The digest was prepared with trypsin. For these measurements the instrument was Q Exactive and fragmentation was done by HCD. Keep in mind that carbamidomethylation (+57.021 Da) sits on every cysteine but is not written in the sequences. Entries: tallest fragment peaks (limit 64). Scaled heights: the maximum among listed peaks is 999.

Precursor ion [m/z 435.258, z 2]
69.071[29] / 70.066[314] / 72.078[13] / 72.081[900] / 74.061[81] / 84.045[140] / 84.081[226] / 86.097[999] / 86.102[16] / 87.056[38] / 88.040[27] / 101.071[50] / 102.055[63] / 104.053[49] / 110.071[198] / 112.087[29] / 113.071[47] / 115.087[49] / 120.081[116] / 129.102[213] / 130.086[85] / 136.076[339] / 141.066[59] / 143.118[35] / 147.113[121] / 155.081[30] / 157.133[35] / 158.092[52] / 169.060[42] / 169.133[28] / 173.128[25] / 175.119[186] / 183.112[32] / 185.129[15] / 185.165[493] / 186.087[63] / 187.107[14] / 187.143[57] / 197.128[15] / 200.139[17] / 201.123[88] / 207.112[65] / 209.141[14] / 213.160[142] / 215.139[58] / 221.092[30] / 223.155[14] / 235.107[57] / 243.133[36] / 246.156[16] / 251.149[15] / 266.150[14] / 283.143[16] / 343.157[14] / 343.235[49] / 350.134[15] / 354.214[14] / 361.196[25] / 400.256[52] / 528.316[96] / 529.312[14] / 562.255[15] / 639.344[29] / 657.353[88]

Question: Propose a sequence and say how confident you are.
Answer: VLEGAGPVK (98%)

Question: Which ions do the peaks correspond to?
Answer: 70.07 immonium P; 72.08 immonium V; 84.05 immonium E-H2O; 84.08 immonium K-NH3; 86.10 immonium L/I; 102.06 immonium E; 129.10 y1-H2O; 130.09 y1-NH3; 147.11 y1; 155.08 internal GP; 169.13 internal PV-CO; 185.17 a2; 186.09 internal GAG; 197.13 internal PV; 213.16 b2; 215.14 internal LE-CO; 243.13 internal LE; 283.14 internal GAGP; 343.24 y3; 400.26 y4; 528.32 y6; 639.34 y7-H2O; 657.35 y7

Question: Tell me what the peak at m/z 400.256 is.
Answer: Identity of m/z 400.256: y4 - the last 4 residues (GPVK), charge 1+.

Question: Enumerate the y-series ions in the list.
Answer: y1, y3, y4, y6 and y7.